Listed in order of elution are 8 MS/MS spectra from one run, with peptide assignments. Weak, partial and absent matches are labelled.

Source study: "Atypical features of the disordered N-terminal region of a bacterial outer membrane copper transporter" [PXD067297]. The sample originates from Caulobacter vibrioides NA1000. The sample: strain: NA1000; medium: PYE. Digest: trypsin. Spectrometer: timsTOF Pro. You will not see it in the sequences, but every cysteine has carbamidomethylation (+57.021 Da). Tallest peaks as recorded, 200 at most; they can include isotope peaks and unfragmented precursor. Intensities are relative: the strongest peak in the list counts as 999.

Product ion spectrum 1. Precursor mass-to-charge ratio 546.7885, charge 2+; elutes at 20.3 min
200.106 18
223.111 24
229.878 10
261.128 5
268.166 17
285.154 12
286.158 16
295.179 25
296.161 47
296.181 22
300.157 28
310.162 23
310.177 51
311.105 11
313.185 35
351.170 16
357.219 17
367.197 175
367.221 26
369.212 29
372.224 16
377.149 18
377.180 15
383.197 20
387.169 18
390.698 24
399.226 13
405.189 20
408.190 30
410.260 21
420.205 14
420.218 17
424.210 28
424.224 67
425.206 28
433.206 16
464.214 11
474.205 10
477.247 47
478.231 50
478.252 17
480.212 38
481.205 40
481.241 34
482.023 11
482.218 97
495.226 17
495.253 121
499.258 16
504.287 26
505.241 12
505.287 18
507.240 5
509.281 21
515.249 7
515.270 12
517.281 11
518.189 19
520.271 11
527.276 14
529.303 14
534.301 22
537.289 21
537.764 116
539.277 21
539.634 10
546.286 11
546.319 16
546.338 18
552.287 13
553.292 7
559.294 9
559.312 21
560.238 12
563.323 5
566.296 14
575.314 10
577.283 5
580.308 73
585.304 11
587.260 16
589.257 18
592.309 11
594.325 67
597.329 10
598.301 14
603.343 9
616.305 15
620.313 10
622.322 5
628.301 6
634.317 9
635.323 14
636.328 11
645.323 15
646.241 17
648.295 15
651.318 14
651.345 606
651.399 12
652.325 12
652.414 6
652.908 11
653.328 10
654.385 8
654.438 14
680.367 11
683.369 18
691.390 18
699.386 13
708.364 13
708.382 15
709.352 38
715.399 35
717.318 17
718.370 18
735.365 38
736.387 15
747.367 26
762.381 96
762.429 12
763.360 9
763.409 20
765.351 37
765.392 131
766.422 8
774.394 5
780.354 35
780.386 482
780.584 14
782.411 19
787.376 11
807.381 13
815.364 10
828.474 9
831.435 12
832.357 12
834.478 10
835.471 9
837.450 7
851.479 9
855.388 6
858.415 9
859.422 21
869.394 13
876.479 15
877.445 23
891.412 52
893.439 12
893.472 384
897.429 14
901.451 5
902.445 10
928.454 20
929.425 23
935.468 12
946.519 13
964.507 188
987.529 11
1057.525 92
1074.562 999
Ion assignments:
651.35  y(6)
780.39  y(7)
893.47  y(8)
964.51  y(9)
367.20  y(3)
765.39  b(8)-H2O
495.25  y(4)
482.22  b(5)-NH3
762.38  y(7)-H2O
580.31  b(6)-H2O
594.33  y(5)
424.22  b(4)-H2O
310.18  y(2)
478.23  y(4)-NH3
477.25  y(4)-H2O
296.16  b(3)-NH3
709.35  b(7)-NH3
313.19  b(3)
481.24  b(5)-H2O
300.16  LEG internal
425.21  b(4)-NH3
295.18  b(3)-H2O
390.70  y(7)++
929.43  b(9)-NH3
928.45  b(9)-H2O
200.11  b(2)
478.25  y(4)-H2O iso1
499.26  b(5)
399.23  LEGV internal
708.36  b(7)-H2O
285.15  GVQ internal
763.36  y(7)-NH3
634.32  y(6)-NH3
Top candidate: QALEGVQGYK
How sure: 99%

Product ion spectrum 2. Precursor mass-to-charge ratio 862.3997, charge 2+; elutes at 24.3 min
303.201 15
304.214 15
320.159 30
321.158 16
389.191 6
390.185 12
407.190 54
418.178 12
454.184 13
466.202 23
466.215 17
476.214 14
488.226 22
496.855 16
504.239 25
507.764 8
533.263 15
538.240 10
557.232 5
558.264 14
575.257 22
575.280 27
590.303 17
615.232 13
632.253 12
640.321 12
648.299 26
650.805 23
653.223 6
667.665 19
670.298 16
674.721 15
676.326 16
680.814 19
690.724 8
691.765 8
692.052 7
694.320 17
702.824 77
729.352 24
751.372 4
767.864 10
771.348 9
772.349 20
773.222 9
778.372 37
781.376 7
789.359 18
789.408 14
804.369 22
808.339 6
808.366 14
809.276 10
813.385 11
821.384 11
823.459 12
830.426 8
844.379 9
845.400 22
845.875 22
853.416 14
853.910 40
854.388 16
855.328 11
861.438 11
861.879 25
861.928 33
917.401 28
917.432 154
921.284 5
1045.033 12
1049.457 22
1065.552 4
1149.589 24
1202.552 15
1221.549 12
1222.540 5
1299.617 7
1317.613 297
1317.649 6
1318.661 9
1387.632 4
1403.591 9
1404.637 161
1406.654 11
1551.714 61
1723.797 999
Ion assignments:
1723.80  parent
1317.61  y(12)
1404.64  y(13)
917.43  y(8)
702.82  y(13)++
1551.71  y(14)
407.19  b(4)
320.16  b(3)
575.28  b(6)
648.30  y(5)
504.24  b(5)
650.81  y(12)-NH3++
575.26  y(10)++
789.36  b(8)-H2O
694.32  y(13)-NH3++
676.33  b(7)
533.26  y(4)
1202.55  y(11)-H2O
1403.59  b(14)-H2O
1299.62  y(12)-H2O
1387.63  y(13)-NH3
Top candidate: TAFSPATMPATDDDKR
How sure: 99%

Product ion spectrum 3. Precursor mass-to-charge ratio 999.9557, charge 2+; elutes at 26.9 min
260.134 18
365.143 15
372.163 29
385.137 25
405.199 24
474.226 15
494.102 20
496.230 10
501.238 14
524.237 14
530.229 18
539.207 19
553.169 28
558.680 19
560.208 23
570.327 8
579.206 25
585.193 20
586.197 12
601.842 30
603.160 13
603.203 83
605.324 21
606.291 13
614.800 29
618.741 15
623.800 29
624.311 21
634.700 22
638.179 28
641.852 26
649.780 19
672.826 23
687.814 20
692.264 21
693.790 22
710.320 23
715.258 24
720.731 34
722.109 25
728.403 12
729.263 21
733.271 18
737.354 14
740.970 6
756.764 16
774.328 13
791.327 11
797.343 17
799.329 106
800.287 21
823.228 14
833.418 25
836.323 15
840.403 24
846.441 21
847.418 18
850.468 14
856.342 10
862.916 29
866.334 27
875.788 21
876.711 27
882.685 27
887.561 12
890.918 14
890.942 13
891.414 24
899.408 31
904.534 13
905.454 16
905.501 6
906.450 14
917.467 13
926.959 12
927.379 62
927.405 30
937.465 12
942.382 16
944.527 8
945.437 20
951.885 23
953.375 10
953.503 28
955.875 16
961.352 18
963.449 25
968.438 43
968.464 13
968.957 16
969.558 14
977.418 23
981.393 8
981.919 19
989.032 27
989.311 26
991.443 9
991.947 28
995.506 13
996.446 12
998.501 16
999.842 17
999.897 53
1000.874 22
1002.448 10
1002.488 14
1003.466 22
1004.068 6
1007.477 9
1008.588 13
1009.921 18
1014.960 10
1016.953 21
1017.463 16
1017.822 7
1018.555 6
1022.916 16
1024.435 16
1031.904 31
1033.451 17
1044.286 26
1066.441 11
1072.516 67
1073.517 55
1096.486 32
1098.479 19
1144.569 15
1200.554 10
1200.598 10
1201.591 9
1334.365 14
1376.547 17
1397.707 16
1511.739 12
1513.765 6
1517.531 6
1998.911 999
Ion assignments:
799.33  b(8)
603.20  b(6)
1072.52  y(10)
927.38  b(10)
1073.52  y(10) iso1
891.41  y(18)++ iso1
605.32  y(5)
585.19  b(6)-H2O
539.21  b(6)-CH4SO
1024.44  b(11)
890.92  y(18)++
996.45  a(11)
586.20  b(6)-H2O iso1
1511.74  y(15)
856.34  b(9)
1200.60  y(12)
991.44  parent-NH3++
1201.59  y(12) iso1
Top candidate: M(ox)AGPDDPVGAPAPSDVTETR
How sure: 90%

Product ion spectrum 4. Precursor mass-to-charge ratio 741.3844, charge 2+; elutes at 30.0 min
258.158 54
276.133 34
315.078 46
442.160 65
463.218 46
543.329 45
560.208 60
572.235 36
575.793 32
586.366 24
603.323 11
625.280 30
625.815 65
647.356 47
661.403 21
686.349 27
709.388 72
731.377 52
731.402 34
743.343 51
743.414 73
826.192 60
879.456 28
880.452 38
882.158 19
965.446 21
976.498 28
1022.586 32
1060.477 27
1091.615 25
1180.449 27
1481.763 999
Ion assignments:
1481.76  parent
709.39  parent-CH4SO++
731.38  b(7)
276.13  b(2)
879.46  y(9)
1091.62  y(11)
603.32  b(5)
Top candidate: M(ox)KDLVGADIAAAYK
How sure: 90%

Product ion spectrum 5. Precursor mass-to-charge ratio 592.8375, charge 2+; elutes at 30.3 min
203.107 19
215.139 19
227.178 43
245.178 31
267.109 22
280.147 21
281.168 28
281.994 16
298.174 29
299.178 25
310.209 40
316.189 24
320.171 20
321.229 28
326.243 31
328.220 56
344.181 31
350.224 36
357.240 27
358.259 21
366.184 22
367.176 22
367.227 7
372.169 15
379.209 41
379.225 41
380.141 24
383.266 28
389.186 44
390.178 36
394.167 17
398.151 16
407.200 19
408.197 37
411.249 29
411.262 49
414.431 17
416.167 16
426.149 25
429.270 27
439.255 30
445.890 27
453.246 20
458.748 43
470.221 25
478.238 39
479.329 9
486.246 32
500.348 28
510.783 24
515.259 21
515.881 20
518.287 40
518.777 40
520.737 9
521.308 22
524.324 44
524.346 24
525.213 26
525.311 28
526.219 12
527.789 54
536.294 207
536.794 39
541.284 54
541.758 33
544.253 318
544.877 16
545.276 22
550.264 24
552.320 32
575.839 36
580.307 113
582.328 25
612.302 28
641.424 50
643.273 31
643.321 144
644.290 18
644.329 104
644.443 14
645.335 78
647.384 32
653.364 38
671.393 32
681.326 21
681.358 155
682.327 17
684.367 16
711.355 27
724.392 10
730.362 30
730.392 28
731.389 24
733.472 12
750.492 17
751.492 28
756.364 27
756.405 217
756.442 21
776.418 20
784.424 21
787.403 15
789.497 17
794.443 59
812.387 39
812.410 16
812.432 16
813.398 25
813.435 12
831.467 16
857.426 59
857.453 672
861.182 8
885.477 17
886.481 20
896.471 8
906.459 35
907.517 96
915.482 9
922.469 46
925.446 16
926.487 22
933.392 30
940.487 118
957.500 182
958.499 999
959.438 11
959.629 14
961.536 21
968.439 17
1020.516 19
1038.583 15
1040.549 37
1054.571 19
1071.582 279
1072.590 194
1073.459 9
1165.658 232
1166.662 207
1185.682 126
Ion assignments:
958.50  y(8)
857.45  y(7)
544.25  y(4)
1071.58  y(9)
756.41  y(6)
536.29  y(9)++
1072.59  y(9) iso1
643.32  y(5)
940.49  y(8)-H2O
644.33  y(5) iso1
907.52  b(8)
645.34  y(5) iso2
328.22  b(3)
641.42  b(6)
411.26  b(4)-H2O
389.19  y(3)-H2O
310.21  b(3)-H2O
536.79  y(9)++ iso1
429.27  b(4)
510.78  b(9)-H2O++
524.35  b(5)-H2O
267.11  HE internal
215.14  LT internal
398.15  HEM internal
Top candidate: ILTTLVHEMK
How sure: 99%

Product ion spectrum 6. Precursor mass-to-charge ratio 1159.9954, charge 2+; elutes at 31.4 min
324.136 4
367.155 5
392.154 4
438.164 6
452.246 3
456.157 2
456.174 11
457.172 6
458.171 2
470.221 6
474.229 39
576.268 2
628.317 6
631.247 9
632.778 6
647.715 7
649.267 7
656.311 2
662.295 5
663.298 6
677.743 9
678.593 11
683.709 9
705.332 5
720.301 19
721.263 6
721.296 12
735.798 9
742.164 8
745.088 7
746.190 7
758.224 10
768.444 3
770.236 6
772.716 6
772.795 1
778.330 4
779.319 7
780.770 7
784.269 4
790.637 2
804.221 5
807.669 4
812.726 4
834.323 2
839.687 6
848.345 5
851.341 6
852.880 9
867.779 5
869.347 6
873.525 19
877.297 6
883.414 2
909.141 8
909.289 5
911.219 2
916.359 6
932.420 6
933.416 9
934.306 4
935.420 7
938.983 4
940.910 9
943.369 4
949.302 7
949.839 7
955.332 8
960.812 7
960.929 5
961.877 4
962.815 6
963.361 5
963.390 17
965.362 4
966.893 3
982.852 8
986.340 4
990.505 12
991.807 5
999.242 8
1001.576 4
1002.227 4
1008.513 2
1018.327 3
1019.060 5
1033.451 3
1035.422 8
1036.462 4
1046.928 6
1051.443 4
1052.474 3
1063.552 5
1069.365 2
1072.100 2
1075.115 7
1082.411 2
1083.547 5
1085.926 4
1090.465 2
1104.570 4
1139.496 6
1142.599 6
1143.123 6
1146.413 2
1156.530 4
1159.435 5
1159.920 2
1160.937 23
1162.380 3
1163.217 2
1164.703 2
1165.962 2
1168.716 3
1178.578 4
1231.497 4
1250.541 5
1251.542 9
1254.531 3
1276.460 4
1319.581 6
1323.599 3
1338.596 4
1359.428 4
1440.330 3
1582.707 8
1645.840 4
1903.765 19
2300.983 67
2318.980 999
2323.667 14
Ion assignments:
2318.98  parent
474.23  y(4)
720.30  b(7)-H2O
963.39  y(9)
456.17  b(4)
649.27  b(6)-H2O
851.34  b(8)-H2O
869.35  b(8)
438.16  b(4)-H2O
932.42  y(18)++
848.35  y(8)
662.30  y(6)
1250.54  y(12)
1051.44  b(10)-H2O
1338.60  b(13)-H2O
Top candidate: EPNDPNAMTVSTVDADGMPDSR
How sure: 60%

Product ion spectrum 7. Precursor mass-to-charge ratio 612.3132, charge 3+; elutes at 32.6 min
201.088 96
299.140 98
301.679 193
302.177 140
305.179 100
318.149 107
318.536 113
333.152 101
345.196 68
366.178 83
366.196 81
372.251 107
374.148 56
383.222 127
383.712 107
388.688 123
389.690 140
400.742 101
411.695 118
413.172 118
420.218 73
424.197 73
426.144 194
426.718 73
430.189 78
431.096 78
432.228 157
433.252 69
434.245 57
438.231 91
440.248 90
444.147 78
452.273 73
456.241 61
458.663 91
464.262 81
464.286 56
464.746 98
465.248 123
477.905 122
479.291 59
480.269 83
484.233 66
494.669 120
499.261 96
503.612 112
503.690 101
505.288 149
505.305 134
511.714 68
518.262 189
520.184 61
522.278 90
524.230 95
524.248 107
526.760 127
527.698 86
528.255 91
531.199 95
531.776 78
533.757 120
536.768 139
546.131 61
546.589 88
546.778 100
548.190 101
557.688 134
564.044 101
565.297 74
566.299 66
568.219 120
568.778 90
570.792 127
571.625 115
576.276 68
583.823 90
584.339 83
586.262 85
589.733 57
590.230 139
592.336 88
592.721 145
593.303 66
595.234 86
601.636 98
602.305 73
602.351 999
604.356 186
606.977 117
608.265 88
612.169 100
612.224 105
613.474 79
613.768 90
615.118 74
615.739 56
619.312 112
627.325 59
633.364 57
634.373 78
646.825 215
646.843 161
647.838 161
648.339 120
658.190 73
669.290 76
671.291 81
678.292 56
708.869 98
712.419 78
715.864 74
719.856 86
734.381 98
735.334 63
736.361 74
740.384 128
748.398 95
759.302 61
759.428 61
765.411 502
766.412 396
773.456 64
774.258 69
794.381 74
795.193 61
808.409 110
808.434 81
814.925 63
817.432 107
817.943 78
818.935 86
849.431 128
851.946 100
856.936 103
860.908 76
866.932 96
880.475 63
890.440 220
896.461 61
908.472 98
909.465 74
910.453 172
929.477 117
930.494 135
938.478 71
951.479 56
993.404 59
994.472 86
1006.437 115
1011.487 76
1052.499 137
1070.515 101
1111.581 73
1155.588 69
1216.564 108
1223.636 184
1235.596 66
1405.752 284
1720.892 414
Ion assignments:
602.35  y(6)
765.41  y(7)
1720.89  y(16)
766.41  y(7) iso1
1405.75  y(13)
890.44  b(9)-NH3
301.68  y(6)++
910.45  y(8)-H2O
646.84  y(12)++
1052.50  b(10)-H2O
505.31  y(5)
526.76  b(10)-H2O++
388.69  b(8)-H2O++
413.17  b(4)-NH3
1216.56  b(11)-NH3
817.43  y(15)++
1070.52  b(10)
851.95  y(16)-H2O++
464.75  y(8)++
748.40  y(7)-NH3
584.34  y(6)-H2O
808.43  y(15)-H2O++
430.19  b(4)
736.36  b(14)-NH3++
794.38  b(8)
1155.59  y(11)
Top candidate: NSEVIHGGLYYPTGSLK
How sure: 99%

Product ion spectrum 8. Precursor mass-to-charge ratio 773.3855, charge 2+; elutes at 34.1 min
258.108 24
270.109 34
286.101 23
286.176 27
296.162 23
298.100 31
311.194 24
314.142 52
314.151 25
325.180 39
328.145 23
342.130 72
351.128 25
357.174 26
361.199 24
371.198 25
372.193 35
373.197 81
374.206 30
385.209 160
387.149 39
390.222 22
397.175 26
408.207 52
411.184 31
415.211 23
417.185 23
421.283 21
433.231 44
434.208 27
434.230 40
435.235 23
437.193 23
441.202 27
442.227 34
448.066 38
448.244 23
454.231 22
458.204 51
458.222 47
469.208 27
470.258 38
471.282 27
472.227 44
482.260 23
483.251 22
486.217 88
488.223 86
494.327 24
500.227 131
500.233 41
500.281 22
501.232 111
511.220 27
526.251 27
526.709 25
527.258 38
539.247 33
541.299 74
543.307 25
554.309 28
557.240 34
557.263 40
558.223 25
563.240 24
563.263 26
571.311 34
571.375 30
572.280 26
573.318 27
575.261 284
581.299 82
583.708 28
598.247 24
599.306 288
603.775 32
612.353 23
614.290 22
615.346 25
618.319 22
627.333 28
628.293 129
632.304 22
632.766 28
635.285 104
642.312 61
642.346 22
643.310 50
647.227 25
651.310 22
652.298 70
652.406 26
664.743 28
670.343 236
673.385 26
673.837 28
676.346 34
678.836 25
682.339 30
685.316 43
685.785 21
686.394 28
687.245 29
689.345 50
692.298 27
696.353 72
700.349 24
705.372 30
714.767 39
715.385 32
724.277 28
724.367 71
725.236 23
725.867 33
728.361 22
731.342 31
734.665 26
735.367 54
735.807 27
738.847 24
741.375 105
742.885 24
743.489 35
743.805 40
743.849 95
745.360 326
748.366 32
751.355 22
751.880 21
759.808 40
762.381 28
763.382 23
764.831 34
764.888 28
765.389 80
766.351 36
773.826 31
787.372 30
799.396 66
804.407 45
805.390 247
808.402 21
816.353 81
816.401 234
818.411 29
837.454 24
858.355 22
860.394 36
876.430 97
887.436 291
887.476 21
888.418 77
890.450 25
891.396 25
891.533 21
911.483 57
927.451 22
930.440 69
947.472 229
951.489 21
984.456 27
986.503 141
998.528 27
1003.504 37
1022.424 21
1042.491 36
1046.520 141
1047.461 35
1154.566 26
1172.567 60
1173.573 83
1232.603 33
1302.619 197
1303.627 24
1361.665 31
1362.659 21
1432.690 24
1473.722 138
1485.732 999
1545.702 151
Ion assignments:
599.31  b(5)
805.39  y(6)
670.34  b(6)
947.47  y(8)
741.38  b(7)
876.43  y(7)
486.22  b(4)
1173.57  y(10)-NH3 iso1
581.30  b(5)-H2O
930.44  y(8)-NH3
1172.57  y(10)-NH3
458.22  a(4)
372.19  y(3)-NH3
571.31  a(5)
787.37  y(6)-H2O
357.17  b(3)
371.20  y(3)-H2O
700.35  y(12)-H2O++
642.35  a(6)
Top candidate: QDLELAAREMVDR
How sure: 90%